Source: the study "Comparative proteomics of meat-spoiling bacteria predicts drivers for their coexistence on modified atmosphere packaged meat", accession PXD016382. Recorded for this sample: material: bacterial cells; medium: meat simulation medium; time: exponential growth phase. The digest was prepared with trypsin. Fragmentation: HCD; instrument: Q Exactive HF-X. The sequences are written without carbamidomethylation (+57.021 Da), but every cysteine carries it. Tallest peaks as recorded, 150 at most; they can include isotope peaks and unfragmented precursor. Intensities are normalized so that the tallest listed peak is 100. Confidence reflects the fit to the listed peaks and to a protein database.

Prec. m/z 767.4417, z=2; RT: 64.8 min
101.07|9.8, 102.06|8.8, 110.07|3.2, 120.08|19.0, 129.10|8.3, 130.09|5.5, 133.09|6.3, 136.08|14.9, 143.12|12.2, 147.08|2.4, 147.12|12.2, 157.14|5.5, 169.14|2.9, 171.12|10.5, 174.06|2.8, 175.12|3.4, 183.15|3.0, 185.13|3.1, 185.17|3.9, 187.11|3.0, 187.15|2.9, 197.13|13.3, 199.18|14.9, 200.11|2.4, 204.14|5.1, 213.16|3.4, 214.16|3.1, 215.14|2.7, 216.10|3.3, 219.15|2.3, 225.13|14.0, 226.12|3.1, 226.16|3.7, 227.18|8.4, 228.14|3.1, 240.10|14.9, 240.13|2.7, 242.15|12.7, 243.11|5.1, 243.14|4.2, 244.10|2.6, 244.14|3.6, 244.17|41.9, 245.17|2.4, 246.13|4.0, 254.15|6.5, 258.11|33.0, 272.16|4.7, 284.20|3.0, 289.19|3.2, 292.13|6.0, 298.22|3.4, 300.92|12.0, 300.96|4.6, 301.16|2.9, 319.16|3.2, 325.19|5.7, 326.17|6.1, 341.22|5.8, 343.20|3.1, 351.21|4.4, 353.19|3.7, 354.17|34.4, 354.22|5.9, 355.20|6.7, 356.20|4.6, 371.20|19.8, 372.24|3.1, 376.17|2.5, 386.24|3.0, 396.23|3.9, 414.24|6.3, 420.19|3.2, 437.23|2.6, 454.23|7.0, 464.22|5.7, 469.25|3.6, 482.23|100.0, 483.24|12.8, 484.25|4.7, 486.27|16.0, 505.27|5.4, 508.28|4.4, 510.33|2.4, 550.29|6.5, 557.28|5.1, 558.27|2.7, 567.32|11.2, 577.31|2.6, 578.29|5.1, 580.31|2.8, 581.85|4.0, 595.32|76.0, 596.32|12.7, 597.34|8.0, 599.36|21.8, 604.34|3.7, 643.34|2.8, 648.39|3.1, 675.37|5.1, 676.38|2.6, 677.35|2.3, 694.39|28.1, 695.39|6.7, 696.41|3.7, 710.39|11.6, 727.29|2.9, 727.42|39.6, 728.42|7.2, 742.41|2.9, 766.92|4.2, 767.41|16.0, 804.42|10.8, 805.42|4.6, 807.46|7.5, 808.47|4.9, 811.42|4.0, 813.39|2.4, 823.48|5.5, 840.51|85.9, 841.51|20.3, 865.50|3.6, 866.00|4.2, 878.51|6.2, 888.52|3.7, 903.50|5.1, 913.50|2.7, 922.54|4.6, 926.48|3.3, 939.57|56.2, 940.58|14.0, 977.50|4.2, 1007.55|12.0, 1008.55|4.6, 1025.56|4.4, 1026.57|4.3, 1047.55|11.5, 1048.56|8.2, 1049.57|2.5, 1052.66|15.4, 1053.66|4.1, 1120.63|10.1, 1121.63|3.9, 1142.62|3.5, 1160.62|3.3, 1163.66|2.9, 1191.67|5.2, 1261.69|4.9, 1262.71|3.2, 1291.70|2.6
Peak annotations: 147.12 (y(1)), 204.14 (y(2)), 319.16 (y(3)), 482.23 (y(4)), 595.32 (y(5)), 694.39 (y(6)), 807.46 (y(7)), 878.51 (y(8)), 1007.55 (y(9)), 1120.63 (y(10)), 1191.67 (y(11)), 1262.71 (y(12)), 171.12 (b(2)), 272.16 (b(3)), 343.20 (b(4)), 414.24 (b(5)), 840.51 (b(9)), 939.57 (b(10)), 1052.66 (b(11)), 129.10 (y(1)-H2O), 130.09 (y(1)-NH3), 187.11 (y(2)-NH3), 301.16 (y(3)-H2O), 464.22 (y(4)-H2O), 577.31 (y(5)-H2O), 578.29 (y(5)-NH3), 677.35 (y(6)-NH3), 254.15 (b(3)-H2O), 325.19 (b(4)-H2O), 396.23 (b(5)-H2O), 143.12 (a(2)), 244.17 (a(3)), 386.24 (a(5)), 284.20 (int. AIV), 102.06 (immonium E), 136.08 (immonium Y), 245.17 (a(3) isotope), 483.24 (y(4) isotope), 596.32 (y(5) isotope), 695.39 (y(6) isotope), 808.47 (y(7) isotope), 841.51 (b(9) isotope), 940.58 (b(10) isotope), 1008.55 (y(9) isotope), 1053.66 (b(11) isotope), 1121.63 (y(10) isotope)
Peptide call: GLTAAIEAIVLYDGK
Match probability: 0.99
Lower-ranked matches: n/a
Modifications: none
Elemental formula: C70H116N16O22
Calculated monoisotopic mass: 1532.8450 Da
Mass error: +15.5 ppm
Bond coverage: 13 of 14
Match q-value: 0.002
Taxon: Carnobacterium divergens
Stretches of unproven order: G1-L2
Likely interfering peptide: LASEELVSPVLIGSVEAVSEAAK (3+, m/z 766.76): 185.13 (b(2)), 289.19 (y(3)), 505.27 (y(5)), 604.34 (y(6)), 643.34 (b(6)), 675.37 (y(7)), 742.41 (b(7)), 804.42 (y(8)), 1025.56 (b(10)), 1047.55 (y(11)), 1160.62 (y(12))